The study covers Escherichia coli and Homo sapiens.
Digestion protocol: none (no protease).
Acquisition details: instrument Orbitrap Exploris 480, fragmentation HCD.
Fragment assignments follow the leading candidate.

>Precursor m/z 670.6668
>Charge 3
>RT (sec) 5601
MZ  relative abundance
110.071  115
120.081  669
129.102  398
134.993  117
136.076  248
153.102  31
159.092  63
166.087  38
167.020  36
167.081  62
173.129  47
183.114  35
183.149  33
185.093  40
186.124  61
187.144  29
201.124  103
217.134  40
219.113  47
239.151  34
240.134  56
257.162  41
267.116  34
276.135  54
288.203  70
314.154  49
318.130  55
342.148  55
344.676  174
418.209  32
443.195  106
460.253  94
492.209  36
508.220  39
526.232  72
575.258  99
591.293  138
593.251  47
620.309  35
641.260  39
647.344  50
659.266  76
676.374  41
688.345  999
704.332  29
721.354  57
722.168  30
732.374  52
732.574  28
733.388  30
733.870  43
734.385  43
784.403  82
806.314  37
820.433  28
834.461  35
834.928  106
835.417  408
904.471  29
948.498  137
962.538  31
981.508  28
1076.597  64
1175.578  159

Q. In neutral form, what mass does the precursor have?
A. 2008.979 Da, obtained as 3 × (m/z − 1.00728).

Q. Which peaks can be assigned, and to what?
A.
288.203,y2+ +RL
460.253,y4+ +GD
591.293,y5+ +M
688.345,y6+ +P
344.676,y6++
835.417,y7+ +F
418.209,y7++
948.498,y8+ +I
1076.597,y9+ +K
676.374,y11++ +FQ
733.870,y12++ +D
784.403,y13++ +T
834.928,y14++ +T
342.148,b3+ +(pyro)-QMV
443.195,b4+ +T
659.266,b6+ +TD
1175.578,b10+
526.232,b5-H2O+
641.260,b6-H2O+
314.154,a3+
173.129,int VT-CO
183.114,int VT-H2O
201.124,int VT
257.162,int QK
276.135,int FQ
318.130,int TTD
492.209,int TDFQ
120.081,F immonium

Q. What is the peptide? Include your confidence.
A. (pyro)-QMVTTDFQKIFPMGDRL
How sure: confident, 99%
Runners-up: none close

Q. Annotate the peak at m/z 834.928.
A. m/z 834.928: y14++, the last 14 residues (TTDFQKIFPMGDRL), charge 2+.

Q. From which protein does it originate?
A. Proteasome subunit beta type-3 (PSMB3, P49720, Homo sapiens), residues 33 to 49.

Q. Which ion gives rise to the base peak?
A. It is y6+ at m/z 688.345: the last 6 residues (PMGDRL), charge 1+.

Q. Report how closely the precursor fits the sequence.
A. That is an error of +1.7 ppm, since the calculated m/z is 670.6656.